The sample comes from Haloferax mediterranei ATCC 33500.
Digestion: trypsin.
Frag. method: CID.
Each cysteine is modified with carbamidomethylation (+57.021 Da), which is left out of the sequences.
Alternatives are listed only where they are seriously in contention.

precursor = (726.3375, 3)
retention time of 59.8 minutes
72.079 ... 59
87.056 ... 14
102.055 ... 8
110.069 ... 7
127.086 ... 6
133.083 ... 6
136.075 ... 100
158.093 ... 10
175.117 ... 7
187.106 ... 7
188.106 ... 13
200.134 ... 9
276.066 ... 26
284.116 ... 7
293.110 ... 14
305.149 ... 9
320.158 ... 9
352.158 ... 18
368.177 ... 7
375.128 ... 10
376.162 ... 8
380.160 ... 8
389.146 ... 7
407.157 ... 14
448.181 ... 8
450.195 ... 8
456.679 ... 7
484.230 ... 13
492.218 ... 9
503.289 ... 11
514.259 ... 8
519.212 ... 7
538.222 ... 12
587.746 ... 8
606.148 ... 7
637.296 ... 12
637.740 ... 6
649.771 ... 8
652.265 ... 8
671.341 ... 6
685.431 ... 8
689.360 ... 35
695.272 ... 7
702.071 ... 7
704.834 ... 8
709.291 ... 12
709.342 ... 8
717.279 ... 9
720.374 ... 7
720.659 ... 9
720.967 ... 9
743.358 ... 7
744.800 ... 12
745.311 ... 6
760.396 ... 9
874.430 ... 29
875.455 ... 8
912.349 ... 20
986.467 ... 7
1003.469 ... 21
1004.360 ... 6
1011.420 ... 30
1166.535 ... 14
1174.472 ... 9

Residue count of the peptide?
Peptide length = 19 residues.

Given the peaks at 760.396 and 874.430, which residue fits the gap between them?
Gap of 114.034 observed, consistent with residue mass 114.043 for asparagine (N).

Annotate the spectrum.
175.117 = y1+ | 503.289 = y4+ | 689.360 = y6+ | 760.396 = y7+ | 874.430 = y8+ | 1003.469 = y9+ | 1166.535 = y10+ | 352.158 = b3+ | 538.222 = b5+ | 637.296 = b6+ | 912.349 = b8+ | 456.679 = b8++ | 1011.420 = b9+ | 1174.472 = b10+ | 587.746 = b10++ | 652.265 = b11++ | 709.291 = b12++ | 744.800 = b13++ | 158.093 = y1-NH3+ | 671.341 = y6-H2O+ | 743.358 = y7-NH3+ | 986.467 = y9-NH3+ | 187.106 = a2+ | 720.659 = precursor-NH3+++ | 293.110 = internal-YE | 389.146 = internal-YEN-H2O | 407.157 = internal-YEN | 72.079 = V immonium | 87.056 = N immonium | 102.055 = E immonium | 110.069 = H immonium | 136.075 = Y immonium

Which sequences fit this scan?
DVHDAVCDVYENAGENTLR
Match probability: 0.90

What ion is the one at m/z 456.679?
m/z 456.679 is assigned as b8++, that is, the first 8 residues (DVHDAVCD), charge 2+.